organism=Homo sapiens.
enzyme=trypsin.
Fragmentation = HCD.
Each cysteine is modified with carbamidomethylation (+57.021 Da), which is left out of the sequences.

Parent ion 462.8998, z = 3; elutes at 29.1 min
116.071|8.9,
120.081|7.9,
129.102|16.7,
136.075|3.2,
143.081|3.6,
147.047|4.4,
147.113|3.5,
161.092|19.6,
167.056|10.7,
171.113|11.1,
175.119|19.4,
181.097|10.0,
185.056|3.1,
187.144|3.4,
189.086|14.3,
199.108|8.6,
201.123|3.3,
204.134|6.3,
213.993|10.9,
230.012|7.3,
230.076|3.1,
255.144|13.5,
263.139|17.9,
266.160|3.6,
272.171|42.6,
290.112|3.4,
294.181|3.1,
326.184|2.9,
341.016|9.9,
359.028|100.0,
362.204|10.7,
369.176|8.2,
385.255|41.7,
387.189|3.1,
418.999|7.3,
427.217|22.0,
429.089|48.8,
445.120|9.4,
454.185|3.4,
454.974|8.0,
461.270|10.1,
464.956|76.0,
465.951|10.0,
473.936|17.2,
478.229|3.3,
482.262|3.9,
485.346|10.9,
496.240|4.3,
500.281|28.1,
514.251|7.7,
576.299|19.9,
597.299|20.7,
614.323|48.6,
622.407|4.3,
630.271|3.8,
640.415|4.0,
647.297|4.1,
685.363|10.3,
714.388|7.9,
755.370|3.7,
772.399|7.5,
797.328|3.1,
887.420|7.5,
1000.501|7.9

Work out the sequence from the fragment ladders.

The precursor m/z of 462.8998 at charge 3+ translates to a neutral mass of 1385.678 Da.

y ladder, starting at 19.018 for water plus a proton, read from the C-terminus:
y1 175.119: +156.101 = R
y2 272.171: +97.052 = P
y3 385.255: +113.084 = L/I
y5 614.323: +229.068 = possibly D + N
y6 685.363: +71.040 = A
y7 772.399: +87.036 = S
y9 1000.501: +228.102 = possibly D + L/I, or E + V, or M + P, or N + N
Gap from the last y ion to MH+: 386.18 = residues not identified by this step

b ladder, starting at 1.007 for a proton, read from the N-terminus:
b2 189.086: +188.079 = possibly G + M, or S + T
b4 387.189: +198.103 = possibly P + T
b5 500.281: +113.092 = L/I
b? 887.420: +387.139 = residues not identified by this step

Given the precursor mass, the b ion at 500.281 and the y ion at 772.399 break bonds that are 115.01 apart: D
Given the precursor mass, the b ion at 887.420 and the y ion at 614.323 break bonds that are 114.05 apart: N
Given the precursor mass, the b ion at 887.420 and the y ion at 385.255 break bonds that are 115.02 apart: D

Sequence with mass gaps: (188.079 Da)(198.103 Da)LDSANDLPR. L = Leu or Ile.

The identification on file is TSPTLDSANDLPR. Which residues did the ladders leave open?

188.079: TS, 188.080 by calculation
198.103: PT, 198.100 by calculation
Peptide mass: 1385.679 Da (calculated).

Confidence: 0.99
Fragment ions:
* 614.323 = y5
* 272.171 = y2
* 385.255 = y3
* 500.281 = b5
* 427.217 = internal PTLD
* 597.299 = b6-H2O
* 161.092 = a2
* 175.119 = y1
* 189.086 = b2
* 255.144 = y2-NH3
* 685.363 = y6
* 369.176 = b4-H2O
* 1000.501 = y9
* 514.251 = internal PTLDS
* 772.399 = y7
* 887.420 = b9
* 482.262 = b5-H2O
* 755.370 = b8-H2O
* 387.189 = b4